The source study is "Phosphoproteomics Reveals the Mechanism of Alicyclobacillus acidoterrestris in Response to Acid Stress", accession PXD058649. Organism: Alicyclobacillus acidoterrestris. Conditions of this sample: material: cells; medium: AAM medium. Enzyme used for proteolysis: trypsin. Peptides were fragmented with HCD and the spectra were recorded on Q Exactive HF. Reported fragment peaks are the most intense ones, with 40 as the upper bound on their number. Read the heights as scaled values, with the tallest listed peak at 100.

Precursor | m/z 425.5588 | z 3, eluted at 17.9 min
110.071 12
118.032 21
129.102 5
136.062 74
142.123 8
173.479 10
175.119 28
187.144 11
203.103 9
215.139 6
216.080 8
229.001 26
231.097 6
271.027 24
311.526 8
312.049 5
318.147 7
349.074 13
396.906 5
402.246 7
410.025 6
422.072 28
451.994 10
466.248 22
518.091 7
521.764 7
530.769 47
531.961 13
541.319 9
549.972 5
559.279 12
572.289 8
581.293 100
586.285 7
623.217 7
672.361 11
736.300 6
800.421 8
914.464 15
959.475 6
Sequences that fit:
* LTENQMRQVR (prob. 99%)
Mods: none; Chemical formula: C51H91N19O17S; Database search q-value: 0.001; Species: Alicyclobacillus acidoterrestris; Stretches of unproven order: N4-Q5, M6-R7, Q8-V9
Peak annotations: 175.119 -> y1, 187.144 -> a2, 203.103 -> internal TE-CO, 215.139 -> b2, 231.097 -> internal TE, 402.246 -> y3, 466.248 -> y7^2, 521.764 -> y8-H2O^2, 530.769 -> y8^2, 541.319 -> y4-NH3, 572.289 -> y9-H2O^2, 581.293 -> y9^2, 586.285 -> b5, 672.361 -> y5-NH3, 800.421 -> y6-NH3, 914.464 -> y7-NH3